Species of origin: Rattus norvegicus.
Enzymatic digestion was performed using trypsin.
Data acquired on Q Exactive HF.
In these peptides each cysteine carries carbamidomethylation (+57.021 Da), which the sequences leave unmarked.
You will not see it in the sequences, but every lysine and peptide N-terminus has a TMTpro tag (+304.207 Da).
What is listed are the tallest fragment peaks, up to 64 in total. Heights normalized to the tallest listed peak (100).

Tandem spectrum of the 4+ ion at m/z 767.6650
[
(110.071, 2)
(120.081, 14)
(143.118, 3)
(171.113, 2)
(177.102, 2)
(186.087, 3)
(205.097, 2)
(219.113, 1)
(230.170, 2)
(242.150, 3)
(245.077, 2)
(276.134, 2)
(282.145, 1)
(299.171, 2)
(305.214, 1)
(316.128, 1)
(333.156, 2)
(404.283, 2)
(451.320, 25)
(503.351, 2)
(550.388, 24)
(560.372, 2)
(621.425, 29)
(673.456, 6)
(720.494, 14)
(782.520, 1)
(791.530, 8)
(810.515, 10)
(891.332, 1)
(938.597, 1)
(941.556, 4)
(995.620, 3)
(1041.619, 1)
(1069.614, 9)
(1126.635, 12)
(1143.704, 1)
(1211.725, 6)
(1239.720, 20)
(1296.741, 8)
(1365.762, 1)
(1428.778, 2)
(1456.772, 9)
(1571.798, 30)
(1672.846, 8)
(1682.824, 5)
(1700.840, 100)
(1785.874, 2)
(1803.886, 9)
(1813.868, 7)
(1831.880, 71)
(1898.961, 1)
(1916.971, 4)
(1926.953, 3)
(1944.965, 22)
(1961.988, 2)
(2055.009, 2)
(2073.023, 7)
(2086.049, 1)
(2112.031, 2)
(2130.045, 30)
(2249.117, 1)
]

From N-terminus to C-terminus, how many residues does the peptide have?
The peptide has 23 residues.

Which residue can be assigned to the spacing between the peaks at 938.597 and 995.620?
The step is 57.023; glycine (G) has residue mass 57.021 and matches it.

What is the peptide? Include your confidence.
VVGIHMQGIGCDEMLQGFAVAVK
Reliability: very strong

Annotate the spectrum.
[(110.07, "imm(H)"), (120.08, "imm(F)"), (143.12, "internal GI-CO"), (171.11, "internal GI"), (177.10, "internal GF-CO"), (186.09, "internal QG"), (205.10, "internal GF"), (219.11, "internal FA"), (242.15, "internal LQ"), (245.08, "internal DE"), (276.13, "internal GFA"), (299.17, "internal QGI"), (305.21, "tag ion"), (333.16, "internal QGF"), (404.28, "b1"), (451.32, "y1"), (503.35, "b2"), (550.39, "y2"), (560.37, "b3"), (621.43, "y3"), (673.46, "b4"), (720.49, "y4"), (782.52, "a5"), (791.53, "y5"), (810.52, "b5"), (938.60, "y6"), (941.56, "b6"), (995.62, "y7"), (1041.62, "a7"), (1069.61, "b7"), (1126.64, "b8"), (1211.73, "a9"), (1239.72, "b9"), (1296.74, "b10"), (1428.78, "a11"), (1456.77, "b11"), (1571.80, "b12"), (1672.85, "a13"), (1682.82, "b13-H2O"), (1700.84, "b13"), (1803.89, "a14"), (1813.87, "b14-H2O"), (1831.88, "b14"), (1916.97, "a15"), (1926.95, "b15-H2O"), (1944.97, "b15"), (2055.01, "b16-H2O"), (2073.02, "b16"), (2112.03, "b17-H2O"), (2130.05, "b17")]

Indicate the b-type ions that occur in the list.
b1, b2, b3, b4, b5, b6, b7, b8, b9, b10, b11, b12, b13, b14, b15, b16 and b17.